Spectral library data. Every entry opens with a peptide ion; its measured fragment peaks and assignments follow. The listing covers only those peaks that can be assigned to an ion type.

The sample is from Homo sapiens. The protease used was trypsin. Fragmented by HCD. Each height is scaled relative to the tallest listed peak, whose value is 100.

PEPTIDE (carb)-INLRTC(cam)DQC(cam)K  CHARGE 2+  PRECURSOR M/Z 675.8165
129.102/89 a1
130.086/27 y1-NH3
133.043/22 immonium C(cam)
147.113/37 y1
157.097/15 b1
228.135/8 int. NL
271.142/13 b2
289.132/8 y2-H2O
307.144/43 y2
417.192/22 y3-H2O
418.175/27 y3-NH3
435.204/23 y3
540.327/15 b4
550.232/9 y4
597.773/12 y9(2+)
667.302/25 precursor-NH3(2+)
801.400/10 b6
811.304/15 y6
899.405/8 b7-NH3
916.431/100 b7
950.382/7 y7-NH3
967.417/6 y7
1027.461/8 b8-NH3
1044.490/45 b8
1080.493/4 y8
1176.517/9 y9-H2O
1177.516/11 y9-NH3
1187.493/4 b9-NH3
1204.517/17 b9
Assignment confidence: confident

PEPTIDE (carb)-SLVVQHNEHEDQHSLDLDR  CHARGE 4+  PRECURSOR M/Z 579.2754
185.163/13 int. LV-CO
201.123/39 int. SL
213.157/12 int. LV
226.118/97 b2-H2O
228.132/11 int. VQ
244.128/45 b2
343.196/30 b3
403.229/41 y3
428.219/22 y7(2+)
483.243/40 y8-H2O(2+)
483.738/46 y8-NH3(2+)
492.244/21 y8(2+)
518.252/36 y4
549.758/12 y9(2+)
582.257/46 y14(3+)
582.592/62 y14(3+)+i
614.277/15 y10(2+)
624.947/17 y15(3+)
631.339/46 y5
657.966/100 y16(3+)
666.293/13 b11(2+)
682.811/22 y11(2+)
690.990/91 y17(3+)
718.372/92 y6
728.680/15 y18(3+)
804.356/30 y13(2+)
804.854/35 y13(2+)+i
855.432/20 y7
872.883/63 y14(2+)
928.399/28 y15-NH3(2+)
983.477/13 y8
Assignment confidence: confident

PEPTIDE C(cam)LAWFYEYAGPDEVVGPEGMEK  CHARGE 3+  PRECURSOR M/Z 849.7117
102.056/9 immonium E
104.053/8 immonium M
120.081/36 immonium F
127.087/7 int. GP-CO
129.103/19 y1-H2O
130.087/6 y1-NH3
136.076/65 immonium Y
147.113/16 y1
155.082/9 int. GP
159.092/11 immonium W
201.124/11 int. EV-CO
213.087/16 int. PD
227.103/8 int. PE
229.119/7 int. EV
246.128/15 a2
258.146/7 y2-H2O
270.109/22 int. GPD
274.122/12 b2
284.125/6 int. GPE
293.113/6 int. YE
341.147/8 int. AGPD
342.130/22 int. PDE
345.160/30 b3
399.151/17 int. GPDE
441.197/10 int. PDEV
464.218/19 y4
503.246/6 a4
531.238/9 b4
678.310/11 b5
690.313/30 y6
747.335/100 y7
841.367/7 b6
846.404/66 y8
945.469/18 y9
970.414/17 b7
1074.510/9 y10
1204.519/7 b9
1286.586/16 y12
1343.618/14 y13
Assignment confidence: confident